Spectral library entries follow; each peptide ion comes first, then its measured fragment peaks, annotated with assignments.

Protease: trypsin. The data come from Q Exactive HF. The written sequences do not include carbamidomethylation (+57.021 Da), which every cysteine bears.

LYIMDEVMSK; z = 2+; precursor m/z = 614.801
86.0969 = 999 "Imm-L/I"
87.0558 = 40
101.0713 = 52
102.0552 = 47 "Imm-E"
104.0529 = 75 "Imm-M"
110.0714 = 110
120.0808 = 239
129.1023 = 169 "y1-H2O"
130.0862 = 74 "y1-NH3"
133.0429 = 33
136.0755 = 885 "Imm-Y"
143.1177 = 75
147.1124 = 146 "y1"
157.1335 = 59
159.0919 = 39
166.0613 = 53
169.1334 = 71
171.1127 = 47
173.1283 = 76
175.1190 = 101
183.1125 = 31
183.1494 = 42
185.1281 = 44
185.1649 = 30
187.1443 = 27
197.1287 = 48
199.1804 = 41
201.1232 = 84 "internal-EV-CO"
211.1440 = 43
213.1592 = 26
215.1393 = 40
216.1342 = 36 "y2-H2O"
217.1356 = 66 "internal-IM-CO"
221.1280 = 34
223.1546 = 42
229.1177 = 48 "internal-EV"
234.1220 = 40
234.1443 = 118 "y2"
242.1494 = 45
243.1341 = 28
245.0759 = 69 "internal-DE"
245.1325 = 36 "internal-IM"
247.0745 = 36 "internal-MD"
249.1592 = 751 "a2"
251.1496 = 106
277.1540 = 329 "b2"
344.1449 = 102 "internal-DEV"
347.1736 = 30 "y3-H2O"
360.1548 = 54 "internal-IMD"
365.1846 = 206 "y3"
376.1164 = 101 "internal-MDE"
447.1895 = 37 "internal-EVMS"
457.2240 = 29
464.2535 = 81 "y4"
475.1843 = 108 "internal-MDEV"
489.2029 = 58 "internal-IMDE"
527.3560 = 56
588.2740 = 38
593.2953 = 72 "y5"
708.3212 = 112 "y6"
839.3615 = 186 "y7"
952.4428 = 145 "y8"
978.6365 = 31
1115.5177 = 27 "y9"
Match probability: 0.99

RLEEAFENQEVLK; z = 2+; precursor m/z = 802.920
120.0808 = 313 "Imm-F"
129.1022 = 629 "y1-H2O"
130.0862 = 552 "y1-NH3"
132.0766 = 108
136.0755 = 106
147.1125 = 924 "y1"
175.1184 = 121
183.1122 = 65
183.1488 = 195
185.1652 = 77
201.1234 = 171 "internal-EV-CO"
211.1437 = 103
215.1380 = 70
226.0819 = 172 "internal-EN-H2O"
229.1187 = 97 "internal-EV"
242.1855 = 121 "y2-H2O"
243.1082 = 198 "internal-NQ"
244.0914 = 96 "internal-EN"
258.1085 = 157 "internal-QE"
260.1963 = 748 "y2"
331.1422 = 67
337.1138 = 81
355.1215 = 112
359.2641 = 233 "y3"
372.1505 = 166 "internal-ENQ"
399.2342 = 146 "b3"
438.2134 = 76 "b7^2+"
488.3077 = 88 "y4"
495.2383 = 220 "b8^2+"
503.7497 = 136
527.3528 = 90
528.2775 = 185 "b4"
550.7536 = 100 "b9-NH3^2+"
559.2657 = 397 "b9^2+"
599.3133 = 426 "b5"
605.2997 = 62
615.2787 = 129 "b10-NH3^2+"
623.7871 = 230 "b10^2+"
718.3893 = 65 "a6"
746.3809 = 617 "b6"
794.4086 = 103 "parent-NH3^2+"
794.9093 = 120 "parent-NH3^2+ isotope"
847.4332 = 86 "a7"
875.4238 = 673 "b7"
892.4450 = 68
901.4342 = 116
949.4774 = 80
950.4774 = 124
989.4686 = 393 "b8"
1078.5154 = 74
1079.5168 = 130
1089.5328 = 91 "a9"
1117.5239 = 304 "b9"
1177.5588 = 60
1218.5748 = 298 "a10"
1220.5654 = 62
1229.5465 = 149 "b10-NH3"
1246.5660 = 999 "b10"
1317.6410 = 227 "y11-H2O"
1328.5990 = 60 "b11-NH3"
1345.6322 = 384 "b11"
1430.7201 = 204 "y12-H2O"
1458.7111 = 158 "b12"
1460.6970 = 63
Match probability: 0.99

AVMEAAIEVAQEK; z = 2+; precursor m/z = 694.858
101.0714 = 183 "Imm-Q"
102.0555 = 100 "Imm-E"
104.0532 = 773 "Imm-M"
110.0714 = 147
115.0866 = 108
120.0809 = 324
129.1022 = 386 "y1-H2O"
130.0862 = 178 "y1-NH3"
131.1180 = 162
136.0757 = 490
143.1177 = 999 "a2"
147.1127 = 344 "y1"
157.1332 = 139 "internal-AI-CO"
169.1327 = 121
171.1127 = 742 "b2"
175.1189 = 407
183.1130 = 129
185.1283 = 183 "internal-AI"
197.1287 = 150
199.1804 = 154
200.1040 = 113 "internal-AQ"
200.1384 = 188
201.1230 = 109
215.1392 = 202 "internal-IE-CO"
225.1228 = 103 "internal-IE-H2O"
226.1183 = 195
233.0945 = 318 "internal-ME-CO"
242.1494 = 218
243.1325 = 156 "internal-IE"
250.1185 = 229
257.1319 = 191
258.1441 = 169 "y2-H2O"
261.0901 = 565 "internal-ME"
272.1241 = 145 "internal-EAA"
272.1712 = 195
276.1565 = 129 "y2"
302.1537 = 138 "b3"
311.1702 = 163
314.1717 = 104 "internal-AIE"
329.1461 = 107 "internal-AQE"
332.1263 = 440 "internal-MEA"
368.2314 = 201
385.2070 = 136 "internal-EAAI"
386.2057 = 177 "y3-H2O"
387.1890 = 220 "y3-NH3"
403.1599 = 182
404.2142 = 174 "y3"
431.1971 = 99 "b4"
475.2509 = 518 "y4"
482.2747 = 157
569.3423 = 151
574.3201 = 337 "y5"
678.3917 = 139
703.3607 = 489 "y6"
731.4385 = 136
743.4047 = 133
816.4446 = 374 "y7"
830.4300 = 139
887.5005 = 563
888.4905 = 100
958.5190 = 375 "y9"
1087.5648 = 120 "y10"
1112.6443 = 240
1218.5973 = 110 "y11"
Match probability: 0.99

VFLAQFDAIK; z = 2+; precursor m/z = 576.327
84.0449 = 27 "Imm-Q-NH3"
84.0812 = 47 "Imm-K-NH3"
86.0969 = 585 "Imm-L/I"
89.0603 = 28
101.0713 = 84 "Imm-Q"
120.0808 = 999 "Imm-F"
129.1021 = 81 "y1-H2O"
130.0863 = 69 "y1-NH3"
136.0756 = 50
147.1125 = 129 "y1"
157.1333 = 79 "internal-LA-CO"
159.0913 = 92
159.1124 = 205
171.1490 = 60
173.1281 = 23
175.1186 = 59
185.1281 = 64 "internal-LA"
187.1070 = 110
187.1430 = 25
199.1439 = 30
200.1023 = 91 "internal-AQ"
210.6788 = 26
215.1388 = 40
219.1488 = 853 "a2"
233.1643 = 122 "internal-FL-CO"
247.1436 = 493 "b2"
260.1961 = 47 "y2"
261.1596 = 66 "internal-FL"
263.1020 = 31 "internal-FD"
300.1547 = 40 "internal-DAI"
305.1606 = 21
313.1862 = 64 "internal-LAQ"
331.2340 = 118 "y3"
334.1391 = 110 "internal-FDA"
347.1704 = 21 "internal-AQF"
360.2278 = 52 "b3"
374.1348 = 38
391.1619 = 41 "internal-QFD"
419.2266 = 36
444.1880 = 34
445.1700 = 73
446.2594 = 82 "y4"
447.2159 = 33
453.2267 = 36
462.1971 = 87 "internal-AQFD"
533.2343 = 70
557.2695 = 30
558.2562 = 31
582.2710 = 42
593.3279 = 129 "y5"
601.2949 = 24
618.3171 = 32
646.3163 = 73
695.3483 = 25
703.3815 = 34 "y6-H2O"
704.3644 = 78 "y6-NH3"
721.3875 = 84 "y6"
752.3743 = 133
792.4236 = 271 "y7"
853.4214 = 198
905.5059 = 200 "y8"
952.4801 = 29
966.5021 = 83
1052.5699 = 32 "y9"
Match probability: 0.99

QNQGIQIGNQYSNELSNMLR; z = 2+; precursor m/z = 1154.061
175.1187 = 227 "y1"
225.0972 = 109 "b2-H2O"
226.0809 = 155 "b2-NH3"
229.0918 = 49
242.1483 = 101 "internal-IQ"
243.1079 = 217 "b2"
254.1484 = 61
288.2010 = 100 "y2"
299.1713 = 165 "internal-QGI"
300.1297 = 89 "internal-NQG"
312.1285 = 86
328.1235 = 78
330.1379 = 60
337.1125 = 72
353.1549 = 77 "b3-H2O"
354.1393 = 315 "b3-NH3"
371.1652 = 88 "b3"
394.1349 = 159
396.1861 = 59
410.1729 = 128 "b4-H2O"
411.1607 = 711 "b4-NH3"
413.2127 = 65 "internal-NQGI"
419.2398 = 71 "y3"
425.2130 = 60
427.2265 = 66 "internal-QGIQ"
428.1835 = 96 "b4"
479.2238 = 180
495.2668 = 62
496.2494 = 281
506.2319 = 61
507.2162 = 139
513.2736 = 49 "a5"
523.2656 = 132 "b5-H2O"
524.2443 = 302 "b5-NH3"
533.2910 = 98 "y4"
541.2723 = 148 "b5"
620.3169 = 250 "y5"
635.2753 = 64
651.3188 = 120 "b6-H2O"
652.3077 = 141 "b6-NH3"
733.3997 = 218 "y6"
748.3611 = 49
765.3870 = 68 "b7-NH3"
862.4347 = 71 "y7"
976.4872 = 135 "y8"
1063.5156 = 295 "y9"
1136.5399 = 97
1145.0730 = 90
1145.5580 = 160 "parent-NH3^2+"
1226.5812 = 272 "y10"
1337.6078 = 65 "y11-NH3"
1354.6332 = 145 "y11"
1468.6869 = 149 "y12"
1508.6871 = 161 "y13-NH3"
1509.6631 = 93
1525.7051 = 999 "y13"
1621.7316 = 73
1638.7939 = 389 "y14"
1749.8240 = 203 "y15-NH3"
1750.8009 = 125
1751.8303 = 50
1766.8418 = 343 "y15"
1880.8954 = 49
1936.9564 = 138 "y17"
Match probability: 0.99